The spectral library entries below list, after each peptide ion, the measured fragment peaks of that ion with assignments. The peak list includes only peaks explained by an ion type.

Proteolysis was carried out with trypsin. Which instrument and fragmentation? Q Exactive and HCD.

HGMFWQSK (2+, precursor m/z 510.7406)
84.045 8 [Imm-Q-NH3]
84.082 17 [Imm-K-NH3]
101.072 10 [Imm-Q]
110.072 100 [Imm-H]
120.081 4 [Imm-F]
129.103 32 [y_1-H2O]
130.086 17 [y_1-NH3]
147.113 26 [y_1]
159.092 11 [Imm-W]
167.093 5 [a_2]
195.088 31 [b_2]
216.098 5 [int(QS)]
216.134 9 [y_2-H2O]
234.145 30 [y_2]
308.117 7 [b_3-H2O]
315.144 4 [int(WQ)]
326.129 8 [b_3]
330.141 7 [b_5 2+]
334.155 4 [int(FW)]
336.139 3 [int(GMF)]
344.194 6 [y_3-H2O]
345.176 9 [y_3-NH3]
473.197 16 [b_4]
501.732 12 [parent-H2O 2+]
548.282 6 [y_4]
631.281 7 [a_5]
659.275 14 [b_5]
695.354 8 [y_5]
759.336 6 [a_6]
787.337 12 [b_6]
826.393 10 [y_6]
883.413 30 [y_7]
Confidence: 0.99